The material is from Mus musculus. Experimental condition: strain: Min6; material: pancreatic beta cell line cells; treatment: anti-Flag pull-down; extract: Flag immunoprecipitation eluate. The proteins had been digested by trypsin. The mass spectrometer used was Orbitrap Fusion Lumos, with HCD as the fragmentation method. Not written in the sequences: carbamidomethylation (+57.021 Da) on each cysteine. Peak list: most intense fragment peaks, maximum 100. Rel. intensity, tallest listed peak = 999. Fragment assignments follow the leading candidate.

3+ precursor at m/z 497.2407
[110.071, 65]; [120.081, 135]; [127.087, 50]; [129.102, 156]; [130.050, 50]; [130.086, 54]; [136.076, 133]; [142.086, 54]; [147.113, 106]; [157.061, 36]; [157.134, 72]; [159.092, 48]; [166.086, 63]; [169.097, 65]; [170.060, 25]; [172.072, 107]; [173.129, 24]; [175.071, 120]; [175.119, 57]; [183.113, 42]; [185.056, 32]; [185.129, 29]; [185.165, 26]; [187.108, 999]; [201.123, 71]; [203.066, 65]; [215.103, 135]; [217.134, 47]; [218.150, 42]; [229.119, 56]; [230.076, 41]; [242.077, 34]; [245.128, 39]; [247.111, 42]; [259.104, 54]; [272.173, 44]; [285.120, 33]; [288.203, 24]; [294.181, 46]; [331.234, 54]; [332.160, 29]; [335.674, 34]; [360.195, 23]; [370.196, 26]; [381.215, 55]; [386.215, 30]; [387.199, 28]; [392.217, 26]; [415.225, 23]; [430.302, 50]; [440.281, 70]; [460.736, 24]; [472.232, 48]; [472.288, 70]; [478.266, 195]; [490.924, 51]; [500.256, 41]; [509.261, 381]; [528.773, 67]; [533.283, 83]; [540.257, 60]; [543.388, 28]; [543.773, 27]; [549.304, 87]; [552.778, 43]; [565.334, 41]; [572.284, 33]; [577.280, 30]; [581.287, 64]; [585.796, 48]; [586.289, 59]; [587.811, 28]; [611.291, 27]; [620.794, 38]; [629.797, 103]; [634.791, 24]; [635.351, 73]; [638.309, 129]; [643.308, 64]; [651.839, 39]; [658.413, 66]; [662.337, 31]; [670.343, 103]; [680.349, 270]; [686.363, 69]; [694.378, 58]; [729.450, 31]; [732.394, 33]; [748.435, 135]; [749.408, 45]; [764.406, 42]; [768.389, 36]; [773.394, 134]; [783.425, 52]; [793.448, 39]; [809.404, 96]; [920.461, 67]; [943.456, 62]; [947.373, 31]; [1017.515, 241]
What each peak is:
187.108  a2
509.261  y9++
1017.515  y9
478.266  y4
129.102  y1-H2O
215.103  b2
120.081  immonium F
773.394  y7
638.309  y12++
172.072  int NG
147.113  y1
629.797  y12-NH3++
549.304  y5
686.363  y6
920.461  y8
110.071  immonium H
169.097  int AP
581.287  y11++
540.257  int PFSHA
381.215  y3
130.086  y1-NH3
259.104  int NGS
217.134  int PF-CO
294.181  y2
552.778  y10++
500.256  y9-H2O++
245.128  int PF
572.284  y11-H2O++
332.160  int SPF
387.199  y7++
543.773  y10-H2O++
460.736  y8++
Peptide call: DVNGSPFSHAPSFK
P(correct): 99%
Molecular formula: C67H96N18O21
Monoisotopic mass: 1488.6997 Da
Error: +0.4 ppm
Intensity explained: 51%
Backbone bonds with an ion: 12 of 13
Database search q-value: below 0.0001
Species: Mus musculus
Residues the ladder does not order: D1-V2
Apparently also in the isolation window: WKDSDEADLVLAK (3+, m/z 497.26): y2 218.150, y3 331.234, y4 430.302, y5 543.388, y6 658.413, y7 729.450, b8 947.373